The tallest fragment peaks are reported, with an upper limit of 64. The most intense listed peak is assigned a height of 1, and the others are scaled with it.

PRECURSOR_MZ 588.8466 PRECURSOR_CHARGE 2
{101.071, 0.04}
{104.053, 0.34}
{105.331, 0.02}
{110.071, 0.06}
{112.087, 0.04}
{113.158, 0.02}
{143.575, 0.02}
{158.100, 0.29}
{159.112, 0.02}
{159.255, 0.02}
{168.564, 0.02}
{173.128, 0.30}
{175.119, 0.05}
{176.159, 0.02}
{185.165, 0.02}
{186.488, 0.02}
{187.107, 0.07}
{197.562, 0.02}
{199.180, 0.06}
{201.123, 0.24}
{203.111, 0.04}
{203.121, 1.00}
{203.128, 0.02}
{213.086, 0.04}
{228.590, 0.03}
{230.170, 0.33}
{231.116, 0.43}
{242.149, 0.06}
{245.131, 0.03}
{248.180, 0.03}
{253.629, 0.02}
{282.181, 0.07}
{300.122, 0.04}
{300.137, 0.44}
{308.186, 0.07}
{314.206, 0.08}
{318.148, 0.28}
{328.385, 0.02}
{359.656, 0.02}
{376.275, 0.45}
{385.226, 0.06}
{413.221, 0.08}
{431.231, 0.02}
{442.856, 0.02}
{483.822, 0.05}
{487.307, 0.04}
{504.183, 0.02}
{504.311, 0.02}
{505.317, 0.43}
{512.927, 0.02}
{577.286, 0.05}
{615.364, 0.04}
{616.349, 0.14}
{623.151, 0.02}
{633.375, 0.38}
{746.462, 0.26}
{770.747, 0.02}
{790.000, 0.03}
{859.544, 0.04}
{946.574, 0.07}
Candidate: MVSLLQEK(+229.16) [0.99]
PTMs: a TMT 6/10/11-plex tag on K8 | Molecular formula: C49[13C]4H94N11[15N]O15S | Matched intensity: 79% | Backbone bonds with an ion: 6 of 7 | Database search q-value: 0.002 | Measured neutral mass: 1175.679 Da
Peak labels:
{101.071, 0.04} Imm-Q
{104.053, 0.34} Imm-M
{105.331, 0.02} none
{110.071, 0.06} none
{112.087, 0.04} none
{113.158, 0.02} none
{143.575, 0.02} none
{158.100, 0.29} none
{159.112, 0.02} int. VS-CO
{159.255, 0.02} none
{168.564, 0.02} none
{173.128, 0.30} int. SL-CO
{175.119, 0.05} none
{176.159, 0.02} none
{185.165, 0.02} none
{186.488, 0.02} none
{187.107, 0.07} int. VS
{197.562, 0.02} none
{199.180, 0.06} none
{201.123, 0.24} int. SL
{203.111, 0.04} none
{203.121, 1.00} a2
{203.128, 0.02} none
{213.086, 0.04} none
{228.590, 0.03} none
{230.170, 0.33} tag ion
{231.116, 0.43} b2
{242.149, 0.06} int. LQ
{245.131, 0.03} none
{248.180, 0.03} none
{253.629, 0.02} none
{282.181, 0.07} none
{300.122, 0.04} none
{300.137, 0.44} b3-H2O
{308.186, 0.07} none
{314.206, 0.08} int. SLL
{318.148, 0.28} b3
{328.385, 0.02} none
{359.656, 0.02} none
{376.275, 0.45} y1
{385.226, 0.06} none
{413.221, 0.08} b4-H2O
{431.231, 0.02} b4
{442.856, 0.02} none
{483.822, 0.05} none
{487.307, 0.04} y2-H2O
{504.183, 0.02} none
{504.311, 0.02} none
{505.317, 0.43} y2
{512.927, 0.02} none
{577.286, 0.05} none
{615.364, 0.04} y3-H2O
{616.349, 0.14} y3-NH3
{623.151, 0.02} none
{633.375, 0.38} y3
{746.462, 0.26} y4
{770.747, 0.02} none
{790.000, 0.03} none
{859.544, 0.04} y5
{946.574, 0.07} y6

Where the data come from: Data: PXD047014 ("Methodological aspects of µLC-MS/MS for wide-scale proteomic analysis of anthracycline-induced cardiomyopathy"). Biological source: Oryctolagus cuniculus. The sample: strain: New Zealand White; material: left ventricular myocardium; tmt channels: daunorubicin-treated and saline control, 3 animals each. Digestion of the proteins employed trypsin. These are HCD spectra acquired on Q Exactive.